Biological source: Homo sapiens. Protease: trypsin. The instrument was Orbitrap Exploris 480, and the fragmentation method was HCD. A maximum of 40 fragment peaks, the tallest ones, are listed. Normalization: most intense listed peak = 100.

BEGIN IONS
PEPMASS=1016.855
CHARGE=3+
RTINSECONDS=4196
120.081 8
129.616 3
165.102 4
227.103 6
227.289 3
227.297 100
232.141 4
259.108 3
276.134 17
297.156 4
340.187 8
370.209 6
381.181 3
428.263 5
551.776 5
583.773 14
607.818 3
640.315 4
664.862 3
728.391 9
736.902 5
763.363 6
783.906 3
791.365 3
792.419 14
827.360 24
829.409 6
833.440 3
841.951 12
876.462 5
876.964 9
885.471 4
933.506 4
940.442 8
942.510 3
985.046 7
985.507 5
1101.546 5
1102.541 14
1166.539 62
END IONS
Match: FQVDNNNRLLLQQVSLPELPGEYSM(+15.99)K
Estimated probability: 90%
Calculated mass: 3047.5386 Da
Explained intensity: 62%
Observed mass: 3047.543 Da
Fragment assignments: 120.081 is immonium F, 227.103 is PE internal, 259.108 is b2-NH3, 276.134 is b2, 340.187 is LPE internal, 370.209 is LQQ internal, 381.181 is y3, 551.776 is y10-CH4SO++, 583.773 is y10++, 607.818 is b10++, 640.315 is y11++, 728.391 is b12++, 763.363 is y7-CH4SO, 783.906 is b13-NH3++, 792.419 is b13++, 827.360 is y7, 833.440 is b14-NH3++, 841.951 is b14++, 876.462 is b15-H2O++, 876.964 is b15-H2O++ 13C, 885.471 is b15++, 940.442 is y8, 1101.546 is b9, 1102.541 is y10-CH4SO, 1166.539 is y10